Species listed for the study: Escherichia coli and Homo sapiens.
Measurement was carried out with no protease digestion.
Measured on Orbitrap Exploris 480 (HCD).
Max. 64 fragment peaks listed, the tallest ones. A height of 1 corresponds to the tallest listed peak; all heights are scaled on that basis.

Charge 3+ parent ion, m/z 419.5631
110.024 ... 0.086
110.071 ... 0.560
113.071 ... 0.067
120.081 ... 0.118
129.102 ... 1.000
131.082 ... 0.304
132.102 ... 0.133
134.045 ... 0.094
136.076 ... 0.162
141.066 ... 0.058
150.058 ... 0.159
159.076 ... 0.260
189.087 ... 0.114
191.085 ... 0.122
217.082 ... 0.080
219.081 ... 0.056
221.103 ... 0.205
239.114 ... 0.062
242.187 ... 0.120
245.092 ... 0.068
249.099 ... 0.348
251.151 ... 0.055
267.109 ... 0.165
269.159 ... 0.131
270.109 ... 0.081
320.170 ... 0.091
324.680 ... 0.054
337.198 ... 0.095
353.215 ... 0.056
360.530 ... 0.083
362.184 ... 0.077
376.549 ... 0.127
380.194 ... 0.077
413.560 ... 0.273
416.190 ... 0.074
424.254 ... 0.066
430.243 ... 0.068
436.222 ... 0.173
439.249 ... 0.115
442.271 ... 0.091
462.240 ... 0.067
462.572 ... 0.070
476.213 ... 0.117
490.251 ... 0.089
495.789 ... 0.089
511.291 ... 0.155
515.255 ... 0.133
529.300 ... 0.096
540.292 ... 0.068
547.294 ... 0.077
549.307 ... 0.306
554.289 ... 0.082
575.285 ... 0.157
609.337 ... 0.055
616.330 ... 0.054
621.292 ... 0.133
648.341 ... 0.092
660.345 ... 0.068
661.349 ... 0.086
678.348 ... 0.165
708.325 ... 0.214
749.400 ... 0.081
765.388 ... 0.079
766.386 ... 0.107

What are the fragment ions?
- 132.102: y1
- 269.159: y2
- 511.291: y4
- 648.341: y5
- 324.680: y5^2
- 749.400: y6
- 439.249: y7^2
- 495.789: y8^2
- 376.549: y9^3
- 267.109: b2
- 380.194: b3
- 609.337: b5
- 251.151: y2-18
- 430.243: y7-18^2
- 249.099: b2-18
- 362.184: b3-18
- 554.289: b9-18^2
- 239.114: a2
- 413.560: p-18^3
- 110.071: H immonium

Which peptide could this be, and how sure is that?
EHIKTHELHL
Confidence in the match: very high
Runners-up: -